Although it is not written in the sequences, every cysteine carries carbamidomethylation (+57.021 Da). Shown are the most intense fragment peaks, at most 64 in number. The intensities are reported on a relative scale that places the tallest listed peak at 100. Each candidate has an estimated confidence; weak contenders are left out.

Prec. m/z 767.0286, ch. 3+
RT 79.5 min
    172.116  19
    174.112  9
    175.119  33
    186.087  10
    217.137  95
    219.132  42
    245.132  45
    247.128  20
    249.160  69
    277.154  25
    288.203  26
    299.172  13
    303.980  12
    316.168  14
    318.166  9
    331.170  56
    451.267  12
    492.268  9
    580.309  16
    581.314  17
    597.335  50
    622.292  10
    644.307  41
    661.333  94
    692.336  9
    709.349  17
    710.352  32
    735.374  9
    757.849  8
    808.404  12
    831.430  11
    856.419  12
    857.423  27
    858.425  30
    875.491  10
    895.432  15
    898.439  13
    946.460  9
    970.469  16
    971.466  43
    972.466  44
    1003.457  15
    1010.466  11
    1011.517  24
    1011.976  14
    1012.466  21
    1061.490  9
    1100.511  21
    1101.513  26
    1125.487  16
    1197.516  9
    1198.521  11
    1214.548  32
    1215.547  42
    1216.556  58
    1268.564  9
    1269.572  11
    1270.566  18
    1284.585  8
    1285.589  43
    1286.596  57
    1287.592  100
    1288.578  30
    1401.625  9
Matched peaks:
  175.119 y(1)
  288.203 y(2)
  661.333 y(5)
  331.170 y(5)++
  808.404 y(6)
  895.432 y(7)
  1010.466 y(8)
  1125.487 y(9)
  1401.625 y(11)
  277.154 b(2)
  898.439 b(7)
  1011.517 b(8)
  597.335 y(5)-CH4SO
  644.307 y(5)-NH3
  299.172 y(5)-CH4SO++
  831.430 y(7)-CH4SO
  946.460 y(8)-CH4SO
  1061.490 y(9)-CH4SO
  1003.457 y(16)-NH3++
  249.160 a(2)
Sequences that fit: {"YLEQVHQLYDDSFPM[+15.9949]EIR": "99%"}
Monoisotopic mass: 2298.0627 Da
Intensity explained: 33%
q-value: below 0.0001
Protein match: Signal transducer and activator of transcription (STAT1, A0A3Q1ME65)
Measured neutral mass: 2298.064 Da

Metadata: Sampled organism(s): Bos taurus. Recorded for this sample: material: testes parenchyma. Enzyme: trypsin. Mass spectrometer: Q Exactive. Fragmentation method: HCD.